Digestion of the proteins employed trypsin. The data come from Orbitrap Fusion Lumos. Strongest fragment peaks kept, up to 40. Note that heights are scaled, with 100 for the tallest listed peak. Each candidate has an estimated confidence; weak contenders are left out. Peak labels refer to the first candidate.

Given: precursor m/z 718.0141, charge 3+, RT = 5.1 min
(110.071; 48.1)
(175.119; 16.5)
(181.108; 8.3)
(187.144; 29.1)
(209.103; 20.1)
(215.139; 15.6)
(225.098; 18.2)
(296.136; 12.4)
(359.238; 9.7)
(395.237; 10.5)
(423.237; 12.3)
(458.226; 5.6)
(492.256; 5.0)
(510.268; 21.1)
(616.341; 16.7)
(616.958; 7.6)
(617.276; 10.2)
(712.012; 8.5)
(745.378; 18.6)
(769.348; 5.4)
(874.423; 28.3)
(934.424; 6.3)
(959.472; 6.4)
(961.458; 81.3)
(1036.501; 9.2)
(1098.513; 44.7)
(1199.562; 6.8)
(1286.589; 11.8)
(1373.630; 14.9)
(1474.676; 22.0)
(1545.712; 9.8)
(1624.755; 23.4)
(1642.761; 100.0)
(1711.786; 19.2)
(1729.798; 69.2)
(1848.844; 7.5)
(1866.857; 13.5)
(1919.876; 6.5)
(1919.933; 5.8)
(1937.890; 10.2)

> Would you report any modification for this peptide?
Modifications to report: none.

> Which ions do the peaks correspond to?
y1+ +R 175.119
y3+ +AI 359.238
y6+ +GAE 616.341
y7+ +E 745.378
y8+ +E 874.423
y9+ +S 961.458
y10+ +H 1098.513
y11+ +T 1199.562
y12+ +S 1286.589
y13+ +S 1373.630
y14+ +T 1474.676
y15+ +A 1545.712
y16+ +P 1642.761
y17+ +S 1729.798
y18+ +H 1866.857
y19+ +A 1937.890
b2+ +TL 215.139
b4+ +AH 423.237
b5+ +S 510.268
y16-H2O+ 1624.755
y17-H2O+ 1711.786
y18-H2O+ 1848.844
y19-H2O+ 1919.876
b5-H2O+ 492.256
b11-H2O+ 1036.501
a2+ 187.144
a4+ 395.237
precursor-H2O+++ 712.012
internal AH-CO 181.108
internal AH 209.103
internal HS 225.098
internal AHS 296.136
immonium H 110.071

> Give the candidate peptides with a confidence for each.
TLAHSPATSSTHSEEGAEAIR
Confidence: confident

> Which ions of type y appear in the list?
y1, y3, y6, y7, y8, y9, y10, y11, y12, y13, y14, y15, y16, y17, y18 and y19.